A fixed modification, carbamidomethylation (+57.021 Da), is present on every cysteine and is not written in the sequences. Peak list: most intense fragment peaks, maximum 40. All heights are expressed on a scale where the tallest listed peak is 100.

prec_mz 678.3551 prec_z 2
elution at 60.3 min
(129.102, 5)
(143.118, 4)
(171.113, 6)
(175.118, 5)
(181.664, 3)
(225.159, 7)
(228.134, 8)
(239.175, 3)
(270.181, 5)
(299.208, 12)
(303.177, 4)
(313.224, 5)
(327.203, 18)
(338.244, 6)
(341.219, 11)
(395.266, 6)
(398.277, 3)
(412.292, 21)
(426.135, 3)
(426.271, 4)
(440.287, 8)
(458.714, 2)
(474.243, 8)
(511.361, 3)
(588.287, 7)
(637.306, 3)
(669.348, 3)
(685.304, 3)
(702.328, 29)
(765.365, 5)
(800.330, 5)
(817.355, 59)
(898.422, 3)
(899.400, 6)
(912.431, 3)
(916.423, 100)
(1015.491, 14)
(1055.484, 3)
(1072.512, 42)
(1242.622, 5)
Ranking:
#1 LGLGVVDNNGNGAR 99%
Molecular formula: C55H94N20O20
Intensity explained: 85%
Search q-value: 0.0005
Precursor neutral mass: 1354.696 Da
Peptide ends: one end was not made by the enzyme
Assigned peaks: 143.118 a2, 171.113 b2, 175.118 y1, 228.134 internal-GLG, 270.181 internal-LGV, 303.177 y3, 313.224 a4, 327.203 internal-GLGV, 341.219 b4, 412.292 a5, 440.287 b5, 458.714 y9++, 474.243 y5, 588.287 y6, 669.348 parent-H2O++, 685.304 y7-NH3, 702.328 y7, 800.330 y8-NH3, 817.355 y8, 899.400 y9-NH3, 916.423 y9, 1015.491 y10, 1055.484 y11-NH3, 1072.512 y11, 1242.622 y13

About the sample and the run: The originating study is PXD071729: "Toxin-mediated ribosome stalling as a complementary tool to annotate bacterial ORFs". Origin (species): Mycobacterium tuberculosis H37Rv. Enzymatic digestion was performed using trypsin. MS/MS acquired on Orbitrap Eclipse.